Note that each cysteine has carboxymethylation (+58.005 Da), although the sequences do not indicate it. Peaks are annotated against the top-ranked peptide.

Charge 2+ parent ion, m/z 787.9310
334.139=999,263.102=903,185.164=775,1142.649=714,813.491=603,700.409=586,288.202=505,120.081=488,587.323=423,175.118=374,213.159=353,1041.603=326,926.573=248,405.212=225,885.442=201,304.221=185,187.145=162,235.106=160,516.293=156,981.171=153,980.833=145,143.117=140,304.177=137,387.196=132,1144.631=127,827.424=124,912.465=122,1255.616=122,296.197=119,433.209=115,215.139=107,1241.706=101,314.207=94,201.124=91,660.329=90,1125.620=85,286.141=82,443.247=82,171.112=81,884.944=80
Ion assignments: 120.081 (imm. F); 143.117 (int AV-CO); 171.112 (int AV); 175.118 (y1); 201.124 (int VT); 235.106 (a2); 263.102 (b2); 286.141 (int DAV); 288.202 (y2); 334.139 (b3); 405.212 (a4); 433.209 (b4); 443.247 (int TDII); 516.293 (y4); 587.323 (y5); 700.409 (y6); 813.491 (y7); 926.573 (y8); 1041.603 (y9); 1125.620 (y10-NH3); 1142.649 (y10)
Call: FDAVTDIIIANNLR, probability 99%
Modifications: none
Calculated monoisotopic mass: 1573.8464 Da
Precursor mass error: +0.7 ppm
Explained intensity: 69%
Cleavages seen: 11 of 13
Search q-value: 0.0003
Specificity: one end was not made by the enzyme
Order not fixed by the main ion series: F1-D2

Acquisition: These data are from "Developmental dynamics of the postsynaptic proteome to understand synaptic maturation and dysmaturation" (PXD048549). Species listed for the study: Callithrix jacchus and Mus musculus. Conditions of this sample: health: normal; time: adult; extract: postsynaptic density fraction. Peptides were generated by digestion with trypsin. Spectra from Q Exactive HF-X, fragmentation method HCD.